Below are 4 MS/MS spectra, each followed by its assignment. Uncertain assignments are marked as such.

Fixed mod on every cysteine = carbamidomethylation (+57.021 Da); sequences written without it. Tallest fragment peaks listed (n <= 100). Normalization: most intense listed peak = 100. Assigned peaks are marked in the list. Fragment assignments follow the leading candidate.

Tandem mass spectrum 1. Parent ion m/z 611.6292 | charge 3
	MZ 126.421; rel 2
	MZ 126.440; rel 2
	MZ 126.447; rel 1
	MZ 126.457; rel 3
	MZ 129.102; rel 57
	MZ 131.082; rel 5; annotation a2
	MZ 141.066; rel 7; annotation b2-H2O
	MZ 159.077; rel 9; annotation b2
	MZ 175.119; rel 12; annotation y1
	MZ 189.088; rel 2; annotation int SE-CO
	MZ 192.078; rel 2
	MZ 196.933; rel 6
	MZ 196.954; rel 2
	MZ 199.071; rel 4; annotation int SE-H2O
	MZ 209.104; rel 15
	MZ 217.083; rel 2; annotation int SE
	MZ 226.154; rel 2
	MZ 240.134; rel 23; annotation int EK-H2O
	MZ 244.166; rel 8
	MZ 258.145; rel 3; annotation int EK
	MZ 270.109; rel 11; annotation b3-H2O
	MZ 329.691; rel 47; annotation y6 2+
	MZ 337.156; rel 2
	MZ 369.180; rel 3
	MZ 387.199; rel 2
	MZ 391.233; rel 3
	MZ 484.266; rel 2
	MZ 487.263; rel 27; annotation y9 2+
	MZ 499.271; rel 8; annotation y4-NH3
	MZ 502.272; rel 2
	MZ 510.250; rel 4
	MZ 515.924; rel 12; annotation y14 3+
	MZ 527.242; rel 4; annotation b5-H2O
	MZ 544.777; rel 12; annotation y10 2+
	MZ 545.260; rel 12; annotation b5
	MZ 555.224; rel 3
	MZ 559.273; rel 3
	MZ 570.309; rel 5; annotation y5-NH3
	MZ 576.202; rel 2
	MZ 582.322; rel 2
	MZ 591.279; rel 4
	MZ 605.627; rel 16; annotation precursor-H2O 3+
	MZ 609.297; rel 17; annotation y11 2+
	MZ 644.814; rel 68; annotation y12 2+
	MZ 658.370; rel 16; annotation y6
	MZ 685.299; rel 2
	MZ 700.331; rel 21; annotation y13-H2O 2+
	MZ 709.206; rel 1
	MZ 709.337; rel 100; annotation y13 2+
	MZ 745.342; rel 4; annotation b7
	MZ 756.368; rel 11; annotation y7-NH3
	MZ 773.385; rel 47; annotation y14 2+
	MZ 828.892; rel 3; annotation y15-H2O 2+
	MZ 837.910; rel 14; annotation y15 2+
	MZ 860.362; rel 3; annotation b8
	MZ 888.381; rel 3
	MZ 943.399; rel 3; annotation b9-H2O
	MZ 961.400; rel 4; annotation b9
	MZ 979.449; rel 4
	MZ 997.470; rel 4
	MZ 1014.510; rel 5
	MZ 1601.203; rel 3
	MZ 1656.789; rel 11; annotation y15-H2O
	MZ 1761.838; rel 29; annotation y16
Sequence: ASEKEAEDTVDAAGQRR
Conf.: high
Lower-ranked matches: none

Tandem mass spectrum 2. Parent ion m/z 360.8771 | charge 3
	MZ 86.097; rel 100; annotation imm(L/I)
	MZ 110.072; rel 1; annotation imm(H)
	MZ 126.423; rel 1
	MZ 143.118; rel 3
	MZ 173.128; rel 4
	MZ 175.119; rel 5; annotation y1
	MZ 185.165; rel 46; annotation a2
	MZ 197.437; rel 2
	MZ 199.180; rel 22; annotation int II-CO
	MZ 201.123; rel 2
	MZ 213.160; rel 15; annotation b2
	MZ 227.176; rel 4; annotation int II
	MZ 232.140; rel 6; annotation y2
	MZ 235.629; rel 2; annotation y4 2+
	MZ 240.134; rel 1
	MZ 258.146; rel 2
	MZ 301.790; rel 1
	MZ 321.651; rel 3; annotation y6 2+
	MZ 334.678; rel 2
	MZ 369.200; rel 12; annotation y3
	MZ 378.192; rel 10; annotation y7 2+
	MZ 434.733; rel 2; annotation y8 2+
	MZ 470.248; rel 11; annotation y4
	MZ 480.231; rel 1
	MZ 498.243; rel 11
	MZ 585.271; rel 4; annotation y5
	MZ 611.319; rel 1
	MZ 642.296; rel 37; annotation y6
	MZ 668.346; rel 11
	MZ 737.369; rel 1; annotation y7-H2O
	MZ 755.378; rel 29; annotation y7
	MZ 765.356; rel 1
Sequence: LVIIGDTHGR
Conf.: low
Lower-ranked matches: VLLSGIEHGR - low

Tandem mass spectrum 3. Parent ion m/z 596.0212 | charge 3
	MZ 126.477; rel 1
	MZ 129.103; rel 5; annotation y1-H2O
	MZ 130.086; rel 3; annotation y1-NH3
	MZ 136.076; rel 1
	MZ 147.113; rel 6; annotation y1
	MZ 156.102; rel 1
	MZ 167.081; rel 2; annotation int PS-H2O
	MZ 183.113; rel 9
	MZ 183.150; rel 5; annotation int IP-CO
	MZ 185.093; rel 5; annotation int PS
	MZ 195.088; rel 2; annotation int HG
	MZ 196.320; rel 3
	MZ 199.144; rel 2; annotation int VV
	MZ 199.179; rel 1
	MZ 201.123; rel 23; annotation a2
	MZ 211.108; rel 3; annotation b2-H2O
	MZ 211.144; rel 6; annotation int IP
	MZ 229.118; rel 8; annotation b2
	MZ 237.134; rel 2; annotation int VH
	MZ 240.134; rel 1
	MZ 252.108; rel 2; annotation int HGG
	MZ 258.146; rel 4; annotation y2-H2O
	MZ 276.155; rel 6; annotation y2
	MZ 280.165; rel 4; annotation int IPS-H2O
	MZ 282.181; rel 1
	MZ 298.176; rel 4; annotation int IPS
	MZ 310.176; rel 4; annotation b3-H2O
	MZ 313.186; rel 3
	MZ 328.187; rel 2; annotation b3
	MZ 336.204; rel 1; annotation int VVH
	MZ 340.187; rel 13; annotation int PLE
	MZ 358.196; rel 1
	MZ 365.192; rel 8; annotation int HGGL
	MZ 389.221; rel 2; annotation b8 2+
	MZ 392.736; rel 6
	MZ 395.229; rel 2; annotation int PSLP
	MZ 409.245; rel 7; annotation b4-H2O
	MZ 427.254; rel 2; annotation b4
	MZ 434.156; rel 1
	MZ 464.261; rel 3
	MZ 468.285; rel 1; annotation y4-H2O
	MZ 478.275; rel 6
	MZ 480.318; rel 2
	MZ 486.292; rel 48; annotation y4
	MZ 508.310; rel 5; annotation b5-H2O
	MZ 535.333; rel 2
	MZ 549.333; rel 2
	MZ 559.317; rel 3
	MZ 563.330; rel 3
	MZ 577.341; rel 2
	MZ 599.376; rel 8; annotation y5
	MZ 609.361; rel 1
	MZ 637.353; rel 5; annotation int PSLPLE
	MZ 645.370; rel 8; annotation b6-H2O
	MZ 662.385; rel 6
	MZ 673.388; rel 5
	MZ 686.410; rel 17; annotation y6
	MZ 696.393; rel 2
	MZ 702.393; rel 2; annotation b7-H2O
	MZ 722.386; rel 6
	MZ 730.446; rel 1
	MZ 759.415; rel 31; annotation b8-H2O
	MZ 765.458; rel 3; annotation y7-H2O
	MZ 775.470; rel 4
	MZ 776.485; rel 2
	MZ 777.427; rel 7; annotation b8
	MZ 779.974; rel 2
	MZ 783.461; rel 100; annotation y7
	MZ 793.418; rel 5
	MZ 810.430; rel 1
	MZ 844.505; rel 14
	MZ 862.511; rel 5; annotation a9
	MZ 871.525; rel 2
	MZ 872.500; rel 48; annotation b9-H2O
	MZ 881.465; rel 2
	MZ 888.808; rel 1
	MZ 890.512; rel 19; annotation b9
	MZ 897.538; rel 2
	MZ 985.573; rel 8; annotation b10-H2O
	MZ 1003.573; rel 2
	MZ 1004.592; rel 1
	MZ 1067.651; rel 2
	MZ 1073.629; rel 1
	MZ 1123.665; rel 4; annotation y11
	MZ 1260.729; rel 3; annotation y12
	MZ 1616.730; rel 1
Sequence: EVVVVHGGLIPSLPLEK
Conf.: high
Lower-ranked matches: none

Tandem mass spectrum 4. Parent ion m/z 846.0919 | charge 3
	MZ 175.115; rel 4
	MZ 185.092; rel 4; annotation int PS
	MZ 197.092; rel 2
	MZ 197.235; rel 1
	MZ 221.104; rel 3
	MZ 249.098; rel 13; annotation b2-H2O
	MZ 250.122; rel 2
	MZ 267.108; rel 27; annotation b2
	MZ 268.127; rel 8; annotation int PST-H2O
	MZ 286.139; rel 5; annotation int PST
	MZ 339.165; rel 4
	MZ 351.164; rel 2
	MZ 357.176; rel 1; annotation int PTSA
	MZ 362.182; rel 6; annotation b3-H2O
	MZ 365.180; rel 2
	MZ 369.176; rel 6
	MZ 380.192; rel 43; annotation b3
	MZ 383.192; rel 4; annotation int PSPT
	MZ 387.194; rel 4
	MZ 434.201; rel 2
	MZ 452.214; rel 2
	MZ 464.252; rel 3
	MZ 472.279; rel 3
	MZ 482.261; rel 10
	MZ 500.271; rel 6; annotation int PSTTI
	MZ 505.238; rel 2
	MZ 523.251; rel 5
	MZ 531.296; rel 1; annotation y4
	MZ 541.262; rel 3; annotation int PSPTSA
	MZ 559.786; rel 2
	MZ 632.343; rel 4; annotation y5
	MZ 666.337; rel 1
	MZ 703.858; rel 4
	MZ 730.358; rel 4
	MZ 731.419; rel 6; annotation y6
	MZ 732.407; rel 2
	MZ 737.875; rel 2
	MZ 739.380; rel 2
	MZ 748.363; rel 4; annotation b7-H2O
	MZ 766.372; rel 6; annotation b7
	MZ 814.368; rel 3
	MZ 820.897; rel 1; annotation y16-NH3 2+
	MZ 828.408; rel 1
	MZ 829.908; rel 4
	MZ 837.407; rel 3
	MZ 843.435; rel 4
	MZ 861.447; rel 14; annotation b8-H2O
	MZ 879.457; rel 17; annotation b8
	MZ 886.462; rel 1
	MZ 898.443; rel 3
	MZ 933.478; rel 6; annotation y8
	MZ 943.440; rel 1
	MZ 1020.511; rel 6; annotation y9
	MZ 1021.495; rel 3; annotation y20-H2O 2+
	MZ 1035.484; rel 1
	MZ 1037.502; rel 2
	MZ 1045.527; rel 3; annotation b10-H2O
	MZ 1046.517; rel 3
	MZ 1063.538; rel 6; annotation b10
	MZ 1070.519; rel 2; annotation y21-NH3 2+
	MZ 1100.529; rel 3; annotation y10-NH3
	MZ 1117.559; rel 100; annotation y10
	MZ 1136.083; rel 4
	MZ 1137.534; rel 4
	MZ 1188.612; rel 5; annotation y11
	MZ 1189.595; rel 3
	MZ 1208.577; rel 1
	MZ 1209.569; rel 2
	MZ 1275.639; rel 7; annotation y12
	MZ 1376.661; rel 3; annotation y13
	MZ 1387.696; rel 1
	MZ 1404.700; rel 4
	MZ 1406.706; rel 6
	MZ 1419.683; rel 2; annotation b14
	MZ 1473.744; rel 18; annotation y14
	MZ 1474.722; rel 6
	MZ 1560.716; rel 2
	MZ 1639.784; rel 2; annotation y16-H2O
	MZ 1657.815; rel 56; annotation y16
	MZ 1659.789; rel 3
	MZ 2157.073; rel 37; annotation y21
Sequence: EHLPSTTIPSPTSAPSSDVTNNKR
Conf.: high
Lower-ranked matches: none

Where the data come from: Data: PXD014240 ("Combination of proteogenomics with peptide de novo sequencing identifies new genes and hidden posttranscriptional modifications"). Source species: Sordaria macrospora. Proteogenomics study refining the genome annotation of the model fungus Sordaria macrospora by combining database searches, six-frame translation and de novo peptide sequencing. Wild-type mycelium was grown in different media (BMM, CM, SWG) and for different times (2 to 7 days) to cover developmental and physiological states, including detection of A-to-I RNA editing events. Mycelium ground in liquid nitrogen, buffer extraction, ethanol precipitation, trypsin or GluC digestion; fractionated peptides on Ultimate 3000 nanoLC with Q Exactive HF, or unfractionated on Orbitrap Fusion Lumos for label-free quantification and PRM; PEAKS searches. Enzyme: trypsin.